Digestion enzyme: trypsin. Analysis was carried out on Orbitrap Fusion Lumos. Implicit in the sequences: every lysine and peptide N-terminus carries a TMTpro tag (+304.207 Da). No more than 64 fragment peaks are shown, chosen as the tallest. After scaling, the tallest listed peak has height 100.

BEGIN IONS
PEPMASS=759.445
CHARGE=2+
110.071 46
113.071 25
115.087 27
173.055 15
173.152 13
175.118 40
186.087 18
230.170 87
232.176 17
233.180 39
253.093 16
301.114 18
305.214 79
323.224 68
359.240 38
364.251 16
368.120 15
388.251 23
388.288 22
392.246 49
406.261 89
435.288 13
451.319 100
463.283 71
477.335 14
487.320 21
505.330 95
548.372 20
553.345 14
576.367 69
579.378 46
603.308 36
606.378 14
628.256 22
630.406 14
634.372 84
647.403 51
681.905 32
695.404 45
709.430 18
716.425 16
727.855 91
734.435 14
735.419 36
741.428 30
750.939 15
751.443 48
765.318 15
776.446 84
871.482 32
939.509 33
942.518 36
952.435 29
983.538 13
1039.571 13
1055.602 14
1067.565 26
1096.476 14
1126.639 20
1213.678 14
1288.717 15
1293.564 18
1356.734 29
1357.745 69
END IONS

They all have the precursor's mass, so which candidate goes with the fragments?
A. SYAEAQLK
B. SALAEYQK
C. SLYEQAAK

(B)
Count the b and y ions that match: 4 for A, 13 for B and 5 for C.

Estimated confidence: secure
Annotated peaks: 305.214 cleaved tag | 364.251 a1 | 392.246 b1 | 435.288 a2 | 451.319 y1 | 463.283 b2 | 548.372 a3 | 576.367 b3 | 579.378 y2 | 647.403 b4 | 776.446 b5 | 871.482 y4 | 939.509 b6 | 942.518 y5 | 1039.571 a7 | 1055.602 y6 | 1067.565 b7 | 1126.639 y7